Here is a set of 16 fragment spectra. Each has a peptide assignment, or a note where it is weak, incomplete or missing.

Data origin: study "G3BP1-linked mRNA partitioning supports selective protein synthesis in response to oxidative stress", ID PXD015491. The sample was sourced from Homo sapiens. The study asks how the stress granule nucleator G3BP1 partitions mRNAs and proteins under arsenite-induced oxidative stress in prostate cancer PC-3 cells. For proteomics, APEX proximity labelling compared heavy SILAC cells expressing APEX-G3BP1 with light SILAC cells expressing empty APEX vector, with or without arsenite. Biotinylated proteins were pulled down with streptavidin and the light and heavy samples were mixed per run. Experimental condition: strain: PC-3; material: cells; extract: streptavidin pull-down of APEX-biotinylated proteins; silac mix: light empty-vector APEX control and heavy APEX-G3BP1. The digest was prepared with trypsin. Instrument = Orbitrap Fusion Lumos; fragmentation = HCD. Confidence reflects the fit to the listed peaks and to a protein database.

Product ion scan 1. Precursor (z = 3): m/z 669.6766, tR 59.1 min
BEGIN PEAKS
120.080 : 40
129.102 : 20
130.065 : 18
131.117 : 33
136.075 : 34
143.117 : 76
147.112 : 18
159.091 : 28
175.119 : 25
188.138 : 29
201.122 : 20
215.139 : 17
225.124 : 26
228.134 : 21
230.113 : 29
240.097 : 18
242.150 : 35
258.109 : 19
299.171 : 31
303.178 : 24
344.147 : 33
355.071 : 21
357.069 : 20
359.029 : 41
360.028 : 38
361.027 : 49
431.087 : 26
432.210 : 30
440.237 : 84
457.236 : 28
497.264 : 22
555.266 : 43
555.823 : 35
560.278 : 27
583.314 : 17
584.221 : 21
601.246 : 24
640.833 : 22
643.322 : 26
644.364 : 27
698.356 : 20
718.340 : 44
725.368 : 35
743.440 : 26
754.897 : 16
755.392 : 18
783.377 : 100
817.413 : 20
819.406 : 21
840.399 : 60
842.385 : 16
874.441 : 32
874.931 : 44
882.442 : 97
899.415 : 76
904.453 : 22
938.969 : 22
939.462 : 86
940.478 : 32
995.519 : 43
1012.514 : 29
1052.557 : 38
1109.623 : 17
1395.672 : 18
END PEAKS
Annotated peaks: 175.12 [y1] | 225.12 [b2-17] | 242.15 [b2] | 303.18 [y2] | 344.15 [LDD internal] | 440.24 [y3] | 583.31 [y9^2+] | 640.83 [y10^2+] | 698.36 [y11^2+] | 725.37 [y5] | 754.90 [y12^2+] | 819.41 [y13^2+] | 840.40 [y6] | 842.39 [b7] | 874.44 [y14-18^2+] | 874.93 [y14-17^2+] | 938.97 [y15-17^2+] | 939.46 [y7] | 1052.56 [y8] | 1395.67 [y11]
Assignment: LQQELDDLLVDLD(cam)HQR (prob. 20%); or LQQELDDLLVDLDH(cam)QR (prob. 15%); or LQQELDDLLVD(cam)LDHQR (prob. 15%); or another sequence or form (prob. 50%)

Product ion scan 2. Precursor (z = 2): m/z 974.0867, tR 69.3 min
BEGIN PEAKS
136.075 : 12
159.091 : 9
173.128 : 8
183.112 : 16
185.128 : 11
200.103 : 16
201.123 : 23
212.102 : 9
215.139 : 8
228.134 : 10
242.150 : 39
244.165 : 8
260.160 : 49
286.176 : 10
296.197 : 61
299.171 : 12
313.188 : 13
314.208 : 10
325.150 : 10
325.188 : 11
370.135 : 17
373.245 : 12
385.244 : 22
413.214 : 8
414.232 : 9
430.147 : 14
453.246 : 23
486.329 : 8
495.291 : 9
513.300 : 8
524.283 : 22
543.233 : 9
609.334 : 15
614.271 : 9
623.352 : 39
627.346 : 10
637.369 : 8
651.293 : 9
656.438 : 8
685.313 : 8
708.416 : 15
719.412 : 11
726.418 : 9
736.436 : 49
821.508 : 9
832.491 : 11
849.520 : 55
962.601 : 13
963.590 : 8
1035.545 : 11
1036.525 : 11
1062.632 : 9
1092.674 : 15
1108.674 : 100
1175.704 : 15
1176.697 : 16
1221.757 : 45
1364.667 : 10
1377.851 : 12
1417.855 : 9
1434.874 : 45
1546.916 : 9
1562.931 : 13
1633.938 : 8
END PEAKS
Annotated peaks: 173.13 [a2] | 183.11 [b2-18] | 185.13 [IA internal] | 200.10 [AQ internal] | 201.12 [b2] | 212.10 [PN internal] | 215.14 [TI internal] | 228.13 [NI internal] | 242.15 [y2-18] | 260.16 [y2] | 286.18 [TIA internal] | 296.20 [b3-18] | 299.17 [QAV internal] | 313.19 [IAQ internal] | 314.21 [b3] | 325.19 [LPN internal] | 373.25 [y3] | 385.24 [b4] | 414.23 [TIAQ internal] | 453.25 [PNIQ internal] | 486.33 [y4] | 495.29 [b5-18] | 513.30 [b5] | 524.28 [PNIQA internal] | 609.33 [b7-18] | 623.35 [PNIQAV internal] | 627.35 [b7] | 656.44 [y6] | 726.42 [b8] | 1108.67 [y10] | 1221.76 [y11] | 1377.85 [y13] | 1417.86 [y14-17] | 1434.87 [y14] | 1562.93 [y15]
Assignment: VTIAQGGVLPNIQAVLLP(ox)K (prob. 75%); or another sequence or form (prob. 25%)

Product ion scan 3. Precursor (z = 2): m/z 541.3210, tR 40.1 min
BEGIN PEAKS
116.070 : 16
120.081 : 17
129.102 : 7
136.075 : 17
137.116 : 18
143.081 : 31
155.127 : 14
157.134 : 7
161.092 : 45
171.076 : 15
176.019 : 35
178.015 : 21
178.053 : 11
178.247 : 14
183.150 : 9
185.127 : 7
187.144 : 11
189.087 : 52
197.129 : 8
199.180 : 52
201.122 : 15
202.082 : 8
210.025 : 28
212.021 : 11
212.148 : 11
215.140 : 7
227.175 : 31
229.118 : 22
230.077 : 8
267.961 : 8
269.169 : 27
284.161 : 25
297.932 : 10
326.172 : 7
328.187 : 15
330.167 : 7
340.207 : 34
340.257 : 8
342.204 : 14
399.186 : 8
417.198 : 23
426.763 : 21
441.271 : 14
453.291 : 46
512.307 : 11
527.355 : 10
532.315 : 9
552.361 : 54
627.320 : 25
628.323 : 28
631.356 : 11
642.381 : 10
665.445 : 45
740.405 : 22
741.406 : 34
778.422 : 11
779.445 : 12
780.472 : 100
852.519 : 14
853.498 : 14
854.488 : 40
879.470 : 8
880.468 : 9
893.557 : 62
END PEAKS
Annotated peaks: 137.12 [y1-18] | 155.13 [y1] | 157.13 [LA-28 internal] | 161.09 [a2] | 171.08 [b2-18] | 185.13 [LA internal] | 187.14 [TL-28 internal] | 189.09 [b2] | 197.13 [TL-18 internal] | 201.12 [LD-28 internal] | 215.14 [TL internal] | 229.12 [LD internal] | 269.17 [y2] | 284.16 [b3-18] | 328.19 [DIV internal] | 330.17 [TLD internal] | 340.21 [y3] | 342.20 [LDI internal] | 399.19 [b4-18] | 417.20 [b4] | 441.27 [LDIV internal] | 453.29 [y4] | 532.32 [precursor-18^2+] | 552.36 [y5] | 665.45 [y6] | 780.47 [y7] | 893.56 [y8]
Assignment: STLDIVLANK(+8) (prob. 99%)

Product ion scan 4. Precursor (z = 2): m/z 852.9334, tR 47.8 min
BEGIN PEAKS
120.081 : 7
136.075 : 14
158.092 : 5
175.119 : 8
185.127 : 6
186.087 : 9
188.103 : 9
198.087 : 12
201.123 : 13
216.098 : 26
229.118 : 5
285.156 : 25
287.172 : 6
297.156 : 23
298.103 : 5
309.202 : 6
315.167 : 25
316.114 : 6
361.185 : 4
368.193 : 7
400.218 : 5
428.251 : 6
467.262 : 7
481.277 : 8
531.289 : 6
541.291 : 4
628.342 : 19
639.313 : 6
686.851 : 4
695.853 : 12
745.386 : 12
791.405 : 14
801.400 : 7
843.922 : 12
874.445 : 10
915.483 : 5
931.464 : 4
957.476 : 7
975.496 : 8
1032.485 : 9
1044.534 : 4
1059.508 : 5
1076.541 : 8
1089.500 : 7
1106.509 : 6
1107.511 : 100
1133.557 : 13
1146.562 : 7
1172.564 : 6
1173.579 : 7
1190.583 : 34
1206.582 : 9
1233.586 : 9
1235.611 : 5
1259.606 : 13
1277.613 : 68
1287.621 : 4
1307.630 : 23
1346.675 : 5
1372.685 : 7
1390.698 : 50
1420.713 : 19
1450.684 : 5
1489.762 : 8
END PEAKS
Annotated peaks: 120.08 [immonium F] | 136.08 [immonium Y] | 158.09 [a2] | 185.13 [y1] | 186.09 [b2] | 285.16 [b3] | 400.22 [y3] | 481.28 [b5-18] | 843.92 [precursor-18^2+] | 1089.50 [y9-18] | 1107.51 [y9] | 1206.58 [y10] | 1307.63 [y11] | 1420.71 [y12]
Assignment: NAVITVPAYFNDSQR(+10) (prob. 99%)

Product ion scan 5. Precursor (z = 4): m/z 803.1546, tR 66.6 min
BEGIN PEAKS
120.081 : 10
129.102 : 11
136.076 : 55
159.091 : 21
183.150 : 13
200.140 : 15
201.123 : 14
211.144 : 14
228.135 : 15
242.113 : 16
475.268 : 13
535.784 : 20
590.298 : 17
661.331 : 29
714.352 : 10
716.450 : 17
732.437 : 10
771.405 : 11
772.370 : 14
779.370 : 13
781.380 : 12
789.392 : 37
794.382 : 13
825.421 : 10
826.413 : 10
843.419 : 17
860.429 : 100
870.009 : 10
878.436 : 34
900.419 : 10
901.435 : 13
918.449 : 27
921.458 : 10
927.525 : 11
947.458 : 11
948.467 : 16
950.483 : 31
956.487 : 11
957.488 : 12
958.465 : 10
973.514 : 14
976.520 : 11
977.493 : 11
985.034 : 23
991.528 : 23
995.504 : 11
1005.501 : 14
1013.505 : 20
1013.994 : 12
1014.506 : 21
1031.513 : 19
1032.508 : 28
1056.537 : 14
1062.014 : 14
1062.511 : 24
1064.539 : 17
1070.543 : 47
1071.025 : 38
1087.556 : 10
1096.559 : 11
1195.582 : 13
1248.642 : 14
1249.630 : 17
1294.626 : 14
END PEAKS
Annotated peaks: nothing assigned
Assignment: not identified

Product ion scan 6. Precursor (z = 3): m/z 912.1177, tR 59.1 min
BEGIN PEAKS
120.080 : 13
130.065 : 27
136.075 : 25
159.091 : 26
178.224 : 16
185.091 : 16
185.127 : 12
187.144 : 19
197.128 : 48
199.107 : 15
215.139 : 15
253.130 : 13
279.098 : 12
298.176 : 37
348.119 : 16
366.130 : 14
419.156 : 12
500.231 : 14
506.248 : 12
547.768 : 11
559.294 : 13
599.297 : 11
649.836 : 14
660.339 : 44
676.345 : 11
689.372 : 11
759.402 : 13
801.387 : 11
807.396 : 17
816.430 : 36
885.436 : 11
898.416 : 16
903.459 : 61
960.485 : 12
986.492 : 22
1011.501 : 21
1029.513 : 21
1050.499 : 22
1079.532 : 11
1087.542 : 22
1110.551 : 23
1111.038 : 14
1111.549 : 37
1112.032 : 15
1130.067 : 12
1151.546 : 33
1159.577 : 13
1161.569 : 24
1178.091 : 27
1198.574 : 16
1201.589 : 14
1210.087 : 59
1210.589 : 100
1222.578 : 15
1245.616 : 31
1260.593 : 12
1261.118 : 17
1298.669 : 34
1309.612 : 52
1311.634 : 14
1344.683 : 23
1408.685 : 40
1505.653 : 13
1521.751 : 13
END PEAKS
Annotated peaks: 136.08 [immonium Y] | 185.13 [y1] | 187.14 [a2] | 197.13 [b2-18] | 199.11 [TP internal] | 215.14 [b2] | 298.18 [b3-18] | 559.29 [y4] | 660.34 [y5] | 759.40 [y6] | 816.43 [y7] | 903.46 [y8] | 1029.51 [y19^2+] | 1050.50 [y9] | 1079.53 [b21-18^2+] | 1087.54 [y10-64] | 1111.04 [y20^2+] | 1130.07 [b22-18^2+] | 1151.55 [y10] | 1161.57 [y21^2+] | 1178.09 [y22-64^2+] | 1201.59 [y22-17^2+] | 1210.09 [y22^2+] | 1210.59 [y22^2+ iso1] | 1222.58 [y11] | 1245.62 [y12-64] | 1260.59 [y23^2+] | 1309.61 [y12] | 1344.68 [y13-64] | 1408.69 [y13] | 1521.75 [y14]
Assignment: LTTPTYGDLNHLVSATM(ox)SGVTTC(cam)LR(+10) (prob. 99%)

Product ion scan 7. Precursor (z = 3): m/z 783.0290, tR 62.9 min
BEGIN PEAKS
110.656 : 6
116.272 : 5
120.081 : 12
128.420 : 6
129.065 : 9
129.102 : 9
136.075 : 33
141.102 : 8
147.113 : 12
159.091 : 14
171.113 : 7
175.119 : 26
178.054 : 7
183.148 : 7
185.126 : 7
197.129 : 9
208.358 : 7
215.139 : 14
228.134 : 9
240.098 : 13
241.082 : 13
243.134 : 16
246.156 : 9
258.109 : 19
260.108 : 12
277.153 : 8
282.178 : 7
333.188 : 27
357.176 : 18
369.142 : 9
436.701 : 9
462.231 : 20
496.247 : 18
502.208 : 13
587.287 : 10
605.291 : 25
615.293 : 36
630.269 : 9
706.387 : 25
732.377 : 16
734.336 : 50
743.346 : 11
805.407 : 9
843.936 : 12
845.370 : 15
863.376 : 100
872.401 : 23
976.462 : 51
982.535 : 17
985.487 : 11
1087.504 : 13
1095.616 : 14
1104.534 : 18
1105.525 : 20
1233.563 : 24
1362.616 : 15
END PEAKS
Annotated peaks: 175.12 [y1] | 215.14 [EL-28 internal] | 228.13 [NI internal] | 240.10 [QE-18 internal] | 243.13 [EL internal] | 246.16 [y2] | 258.11 [QE internal] | 260.11 [b2] | 333.19 [y3] | 462.23 [y4] | 502.21 [b4] | 587.29 [y5-18] | 605.29 [y5] | 615.29 [b5] | 734.34 [y6] | 743.35 [b6] | 845.37 [y7-18] | 863.38 [y7] | 872.40 [b7] | 976.46 [y8] | 985.49 [b8] | 1087.50 [y9-17] | 1104.53 [y9] | 1233.56 [y10] | 1362.62 [y11]
Assignment: MQQNIQELEEQLEEE(me)ESAR (prob. 85%); or another sequence or form (prob. 15%)

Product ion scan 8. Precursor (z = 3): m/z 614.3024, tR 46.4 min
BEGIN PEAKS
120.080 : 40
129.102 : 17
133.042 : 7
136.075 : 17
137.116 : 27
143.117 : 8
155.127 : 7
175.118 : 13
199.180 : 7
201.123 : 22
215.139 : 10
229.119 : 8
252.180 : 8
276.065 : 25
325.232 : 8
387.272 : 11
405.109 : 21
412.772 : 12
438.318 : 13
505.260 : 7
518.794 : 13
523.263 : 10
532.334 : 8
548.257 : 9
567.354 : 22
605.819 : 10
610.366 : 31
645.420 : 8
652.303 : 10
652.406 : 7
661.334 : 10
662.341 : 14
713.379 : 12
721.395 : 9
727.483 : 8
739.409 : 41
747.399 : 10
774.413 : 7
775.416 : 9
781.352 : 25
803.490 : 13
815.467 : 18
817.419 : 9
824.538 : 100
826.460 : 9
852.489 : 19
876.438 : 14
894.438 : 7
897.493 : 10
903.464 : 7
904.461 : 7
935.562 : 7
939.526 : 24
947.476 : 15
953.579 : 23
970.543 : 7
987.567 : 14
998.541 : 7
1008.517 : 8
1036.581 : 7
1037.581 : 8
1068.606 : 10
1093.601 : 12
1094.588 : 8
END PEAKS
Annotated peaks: 129.10 [y1-18] | 505.26 [y4] | 523.26 [b5] | 652.30 [b6] | 747.40 [y6] | 781.35 [b7] | 876.44 [y7] | 894.44 [b8] | 947.48 [y8]
Assignment: HSQAVEELAEQ(deam)LEQTK (prob. 80%); or HSQAVEELAEQLEQ(deam)TK (prob. 10%)

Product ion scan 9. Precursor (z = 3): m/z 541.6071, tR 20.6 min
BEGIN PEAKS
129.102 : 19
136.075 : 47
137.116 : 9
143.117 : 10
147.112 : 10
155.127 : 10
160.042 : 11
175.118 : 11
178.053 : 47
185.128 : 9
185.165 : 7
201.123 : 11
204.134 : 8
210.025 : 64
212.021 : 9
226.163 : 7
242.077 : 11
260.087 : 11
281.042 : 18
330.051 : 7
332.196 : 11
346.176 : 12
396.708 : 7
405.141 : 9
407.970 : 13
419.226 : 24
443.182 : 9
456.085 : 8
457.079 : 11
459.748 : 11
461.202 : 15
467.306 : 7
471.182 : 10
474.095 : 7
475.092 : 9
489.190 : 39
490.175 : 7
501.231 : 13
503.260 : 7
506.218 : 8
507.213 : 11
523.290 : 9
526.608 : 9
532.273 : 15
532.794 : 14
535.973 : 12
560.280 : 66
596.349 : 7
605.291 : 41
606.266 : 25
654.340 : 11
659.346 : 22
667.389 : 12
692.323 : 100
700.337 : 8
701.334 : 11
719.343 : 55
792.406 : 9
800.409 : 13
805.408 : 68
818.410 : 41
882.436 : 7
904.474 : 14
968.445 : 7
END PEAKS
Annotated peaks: 129.10 [y1-18] | 147.11 [y1] | 204.13 [y2] | 332.20 [y4] | 419.23 [y5] | 605.29 [y7] | 692.32 [y8] | 701.33 [b6-18] | 719.34 [b6] | 800.41 [b7-18] | 805.41 [y9] | 818.41 [b7] | 904.47 [y10]
Assignment: SKDTC(pam)IVISGESGAGK (prob. 70%); or another sequence or form (prob. 30%)

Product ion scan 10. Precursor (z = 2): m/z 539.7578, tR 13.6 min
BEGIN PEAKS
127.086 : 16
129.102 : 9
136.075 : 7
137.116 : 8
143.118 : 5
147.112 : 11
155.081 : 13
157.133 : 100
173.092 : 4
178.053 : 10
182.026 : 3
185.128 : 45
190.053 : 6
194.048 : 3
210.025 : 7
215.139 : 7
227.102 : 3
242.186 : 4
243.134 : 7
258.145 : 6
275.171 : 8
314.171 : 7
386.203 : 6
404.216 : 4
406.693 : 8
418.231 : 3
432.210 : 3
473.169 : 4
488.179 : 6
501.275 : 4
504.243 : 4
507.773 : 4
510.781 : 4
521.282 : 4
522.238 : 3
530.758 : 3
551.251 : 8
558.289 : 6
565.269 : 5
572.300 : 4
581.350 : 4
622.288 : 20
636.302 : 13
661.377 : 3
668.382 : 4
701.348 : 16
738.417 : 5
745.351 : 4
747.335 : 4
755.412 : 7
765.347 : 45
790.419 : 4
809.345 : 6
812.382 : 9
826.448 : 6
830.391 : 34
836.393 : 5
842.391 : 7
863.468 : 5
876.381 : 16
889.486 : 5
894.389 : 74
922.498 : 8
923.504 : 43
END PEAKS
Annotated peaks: 129.10 [y1-18] | 147.11 [y1] | 157.13 [a2] | 185.13 [b2] | 215.14 [LE-28 internal] | 243.13 [LE internal] | 258.15 [y2-17] | 275.17 [y2] | 314.17 [b3] | 386.20 [y3-18] | 404.22 [y3] | 504.24 [y8^2+] | 530.76 [precursor-18^2+] | 551.25 [y4] | 558.29 [y5-64] | 622.29 [y5] | 701.35 [y6-64] | 747.34 [y6-18] | 765.35 [y6] | 830.39 [y7-64] | 876.38 [y7-18] | 894.39 [y7]
Assignment: ALEE(me)AM(ox)EQK (prob. 85%); or another sequence or form (prob. 15%)

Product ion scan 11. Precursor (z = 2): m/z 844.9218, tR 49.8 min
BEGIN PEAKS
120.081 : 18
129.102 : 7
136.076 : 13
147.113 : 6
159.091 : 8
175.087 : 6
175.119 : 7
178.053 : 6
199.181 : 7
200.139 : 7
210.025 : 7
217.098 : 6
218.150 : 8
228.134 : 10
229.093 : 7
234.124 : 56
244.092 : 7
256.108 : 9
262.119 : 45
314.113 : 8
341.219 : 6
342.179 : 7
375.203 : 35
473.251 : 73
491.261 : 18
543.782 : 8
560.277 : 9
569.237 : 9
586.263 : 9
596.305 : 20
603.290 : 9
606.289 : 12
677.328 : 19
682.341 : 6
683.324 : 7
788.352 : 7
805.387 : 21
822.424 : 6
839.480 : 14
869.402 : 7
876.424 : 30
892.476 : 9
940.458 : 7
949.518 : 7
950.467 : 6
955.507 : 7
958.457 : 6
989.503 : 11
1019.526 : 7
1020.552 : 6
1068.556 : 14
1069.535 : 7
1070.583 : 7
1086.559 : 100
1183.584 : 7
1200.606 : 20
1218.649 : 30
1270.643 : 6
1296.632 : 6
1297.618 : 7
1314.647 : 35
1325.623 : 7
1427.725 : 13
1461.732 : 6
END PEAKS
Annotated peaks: 120.08 [immonium F] | 129.10 [y1-18] | 147.11 [y1] | 159.09 [immonium W] | 200.14 [y2-18] | 218.15 [y2] | 228.13 [IN internal] | 229.09 [NN internal] | 234.12 [a2] | 262.12 [b2] | 342.18 [INN internal] | 375.20 [b3] | 473.25 [y4-18] | 491.26 [y4] | 543.78 [y10^2+] | 586.26 [b5-17] | 596.31 [PLAQAD internal] | 603.29 [b5] | 606.29 [y5] | 677.33 [y6] | 788.35 [y7-17] | 805.39 [y7] | 876.42 [y8] | 989.50 [y9] | 1068.56 [y10-18] | 1069.54 [y10-17] | 1086.56 [y10] | 1183.58 [y11-17] | 1200.61 [y11] | 1296.63 [y12-18] | 1297.62 [y12-17] | 1314.65 [y12] | 1427.73 [y13]
Assignment: NFINNPLAQADW(ox)AAK (prob. 75%); or another sequence or form (prob. 25%)

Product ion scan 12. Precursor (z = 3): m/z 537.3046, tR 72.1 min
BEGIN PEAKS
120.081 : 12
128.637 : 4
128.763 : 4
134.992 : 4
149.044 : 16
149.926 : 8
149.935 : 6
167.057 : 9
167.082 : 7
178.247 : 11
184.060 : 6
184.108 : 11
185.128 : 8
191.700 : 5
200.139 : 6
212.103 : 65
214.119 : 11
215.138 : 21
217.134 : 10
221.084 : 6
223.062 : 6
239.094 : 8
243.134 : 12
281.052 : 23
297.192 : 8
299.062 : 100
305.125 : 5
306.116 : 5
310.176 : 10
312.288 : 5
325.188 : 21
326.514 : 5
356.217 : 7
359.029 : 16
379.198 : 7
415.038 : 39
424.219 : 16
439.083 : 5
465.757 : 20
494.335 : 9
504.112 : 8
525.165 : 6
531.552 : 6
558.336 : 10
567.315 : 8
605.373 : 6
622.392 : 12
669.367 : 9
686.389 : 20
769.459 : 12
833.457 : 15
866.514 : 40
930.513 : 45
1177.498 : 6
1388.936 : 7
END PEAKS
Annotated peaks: 120.08 [immonium F] | 185.13 [y1] | 215.14 [a2] | 243.13 [b2] | 325.19 [IPN internal] | 356.22 [b3] | 465.76 [y7^2+] | 494.34 [y4-64] | 558.34 [y4] | 567.32 [b5] | 622.39 [y5-64] | 669.37 [y5-17] | 686.39 [y5] | 769.46 [y6-64] | 833.46 [y6] | 866.51 [y7-64] | 930.51 [y7]
Assignment: ELIPNIPFQM(ox)LLR(+10) (prob. 99%)

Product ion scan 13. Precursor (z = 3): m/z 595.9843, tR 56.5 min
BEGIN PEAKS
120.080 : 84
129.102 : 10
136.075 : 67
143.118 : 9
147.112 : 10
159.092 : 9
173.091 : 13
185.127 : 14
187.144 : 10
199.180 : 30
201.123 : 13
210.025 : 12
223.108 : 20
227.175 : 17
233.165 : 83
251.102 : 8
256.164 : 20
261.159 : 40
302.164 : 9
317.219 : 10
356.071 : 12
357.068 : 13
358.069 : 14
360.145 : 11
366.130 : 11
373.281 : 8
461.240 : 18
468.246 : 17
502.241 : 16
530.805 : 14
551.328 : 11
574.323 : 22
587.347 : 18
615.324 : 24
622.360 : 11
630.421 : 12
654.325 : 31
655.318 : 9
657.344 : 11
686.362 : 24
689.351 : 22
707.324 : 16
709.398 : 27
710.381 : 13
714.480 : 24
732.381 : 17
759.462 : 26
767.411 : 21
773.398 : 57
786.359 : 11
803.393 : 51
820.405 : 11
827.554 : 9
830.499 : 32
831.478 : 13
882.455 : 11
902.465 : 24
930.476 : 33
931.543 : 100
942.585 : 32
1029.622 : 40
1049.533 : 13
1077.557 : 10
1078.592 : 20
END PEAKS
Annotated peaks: 199.18 [a2] | 227.18 [b2] | 302.16 [y2] | 502.24 [y4] | 551.33 [y5-64] | 615.32 [y5] | 622.36 [y6-64] | 657.34 [b6] | 686.36 [y6] | 709.40 [y7-64] | 773.40 [y7] | 882.46 [b9-18]
Assignment: LLAEETAATISAIEAM(ox)K(+8) (prob. 90%)

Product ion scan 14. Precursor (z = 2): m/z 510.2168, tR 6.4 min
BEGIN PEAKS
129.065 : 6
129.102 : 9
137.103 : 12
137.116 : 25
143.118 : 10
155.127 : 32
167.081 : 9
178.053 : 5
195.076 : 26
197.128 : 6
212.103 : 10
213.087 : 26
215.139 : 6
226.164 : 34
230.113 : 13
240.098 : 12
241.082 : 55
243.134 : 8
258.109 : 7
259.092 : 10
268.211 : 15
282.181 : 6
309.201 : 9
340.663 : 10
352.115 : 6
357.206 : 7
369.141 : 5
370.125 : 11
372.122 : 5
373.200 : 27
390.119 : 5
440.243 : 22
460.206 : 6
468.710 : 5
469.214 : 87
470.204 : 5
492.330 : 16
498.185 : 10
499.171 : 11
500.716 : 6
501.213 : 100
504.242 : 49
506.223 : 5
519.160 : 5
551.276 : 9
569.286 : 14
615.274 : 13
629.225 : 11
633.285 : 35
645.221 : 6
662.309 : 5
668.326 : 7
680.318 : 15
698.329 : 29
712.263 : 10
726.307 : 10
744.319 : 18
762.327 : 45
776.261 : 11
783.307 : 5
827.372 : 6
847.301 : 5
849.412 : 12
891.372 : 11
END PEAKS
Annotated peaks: 137.12 [y1-18] | 155.13 [y1] | 226.16 [y2] | 230.11 [a2] | 240.10 [b2-18] | 241.08 [b2-17] | 258.11 [b2] | 259.09 [EE internal] | 309.20 [y3-64] | 369.14 [b3-18] | 370.13 [b3-17] | 373.20 [y3] | 440.24 [y4-64] | 498.19 [b4-18] | 499.17 [b4-17] | 501.21 [precursor-18^2+] | 504.24 [y4] | 569.29 [y5-64] | 615.27 [y5-18] | 629.23 [b5-18] | 633.29 [y5] | 698.33 [y6-64] | 744.32 [y6-18] | 762.33 [y6] | 776.26 [b6-18] | 827.37 [y7-64] | 847.30 [b7-18] | 891.37 [y7]
Assignment: QEEEMM(ox)AK(+8) (prob. 80%); or QEEEM(ox)MAK(+8) (prob. 15%)

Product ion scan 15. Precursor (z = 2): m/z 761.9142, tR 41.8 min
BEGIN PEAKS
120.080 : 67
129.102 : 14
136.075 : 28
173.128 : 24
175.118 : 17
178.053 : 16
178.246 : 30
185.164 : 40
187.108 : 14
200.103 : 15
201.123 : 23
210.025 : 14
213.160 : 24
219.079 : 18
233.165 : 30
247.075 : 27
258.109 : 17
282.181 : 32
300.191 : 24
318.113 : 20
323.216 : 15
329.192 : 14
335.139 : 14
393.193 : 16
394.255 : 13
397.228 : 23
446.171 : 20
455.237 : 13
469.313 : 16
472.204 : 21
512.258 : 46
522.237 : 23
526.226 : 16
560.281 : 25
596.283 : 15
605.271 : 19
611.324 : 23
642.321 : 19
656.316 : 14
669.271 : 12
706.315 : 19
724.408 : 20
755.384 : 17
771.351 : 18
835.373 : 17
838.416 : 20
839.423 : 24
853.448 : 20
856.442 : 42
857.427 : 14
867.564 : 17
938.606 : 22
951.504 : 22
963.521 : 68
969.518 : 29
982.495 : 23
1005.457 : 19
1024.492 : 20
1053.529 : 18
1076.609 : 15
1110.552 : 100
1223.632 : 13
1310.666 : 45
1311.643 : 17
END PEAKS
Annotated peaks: 185.16 [a2] | 213.16 [b2] | 258.11 [GAE internal] | 282.18 [b3-18] | 300.19 [b3] | 397.23 [y4] | 512.26 [y5] | 611.32 [y6] | 724.41 [y7] | 853.45 [y8] | 982.50 [y9] | 1053.53 [y10] | 1110.55 [y11] | 1223.63 [y12] | 1310.67 [y13]
Assignment: LVSIGAEEIVDGNAK(+8) (prob. 99%)

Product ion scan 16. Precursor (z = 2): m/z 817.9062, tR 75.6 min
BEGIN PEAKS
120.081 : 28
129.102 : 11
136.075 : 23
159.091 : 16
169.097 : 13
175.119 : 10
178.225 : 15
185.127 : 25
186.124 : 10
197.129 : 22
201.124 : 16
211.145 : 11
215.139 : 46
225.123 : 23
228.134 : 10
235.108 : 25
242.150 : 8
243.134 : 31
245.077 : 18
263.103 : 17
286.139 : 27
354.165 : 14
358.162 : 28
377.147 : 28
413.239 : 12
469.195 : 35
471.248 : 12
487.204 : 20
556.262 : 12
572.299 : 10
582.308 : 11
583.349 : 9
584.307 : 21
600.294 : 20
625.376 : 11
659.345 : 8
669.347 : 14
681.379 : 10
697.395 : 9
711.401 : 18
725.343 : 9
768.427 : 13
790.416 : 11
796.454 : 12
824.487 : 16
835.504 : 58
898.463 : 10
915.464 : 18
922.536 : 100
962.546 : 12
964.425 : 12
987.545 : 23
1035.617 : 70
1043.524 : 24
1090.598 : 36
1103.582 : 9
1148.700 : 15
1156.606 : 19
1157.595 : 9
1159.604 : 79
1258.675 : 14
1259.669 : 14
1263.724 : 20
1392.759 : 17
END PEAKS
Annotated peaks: 120.08 [immonium F] | 136.08 [immonium Y] | 185.13 [y1] | 235.11 [a2] | 263.10 [b2] | 377.15 [b3] | 413.24 [y3] | 583.35 [y5] | 711.40 [y6] | 824.49 [y7] | 987.55 [y8] | 1159.60 [y10] | 1258.68 [y11] | 1259.67 [y11 iso1]
Assignment: DFNVGDYIQAVLDR(+10) (prob. 99%)